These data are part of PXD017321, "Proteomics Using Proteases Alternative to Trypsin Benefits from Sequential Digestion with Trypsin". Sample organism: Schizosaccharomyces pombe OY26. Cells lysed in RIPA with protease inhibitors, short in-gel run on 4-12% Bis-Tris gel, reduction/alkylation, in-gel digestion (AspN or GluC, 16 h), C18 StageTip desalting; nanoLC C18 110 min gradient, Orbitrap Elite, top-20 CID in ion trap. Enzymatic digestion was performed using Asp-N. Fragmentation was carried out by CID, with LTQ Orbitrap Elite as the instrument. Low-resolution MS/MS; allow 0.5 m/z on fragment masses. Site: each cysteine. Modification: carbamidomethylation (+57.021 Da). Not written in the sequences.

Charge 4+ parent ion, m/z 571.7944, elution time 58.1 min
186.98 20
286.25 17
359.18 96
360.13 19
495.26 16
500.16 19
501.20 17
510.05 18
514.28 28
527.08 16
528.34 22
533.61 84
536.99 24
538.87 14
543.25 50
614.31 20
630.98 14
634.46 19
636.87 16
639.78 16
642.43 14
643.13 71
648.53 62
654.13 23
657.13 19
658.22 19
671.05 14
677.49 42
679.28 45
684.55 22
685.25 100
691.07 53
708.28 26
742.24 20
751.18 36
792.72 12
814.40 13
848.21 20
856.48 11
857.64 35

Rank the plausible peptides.
DVQTGKKLFTLHEESPDPSR, confident, 99%

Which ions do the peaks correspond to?
b12 2+ at 685.25, y3 at 359.18, y18 3+ at 691.07, b14 3+ at 543.25, b15 2+ at 857.64, y12 2+ at 708.28, a2 at 186.98, y11 2+ at 634.46, y3 isotope at 360.13, y5 2+ at 286.25, b14 2+ at 814.40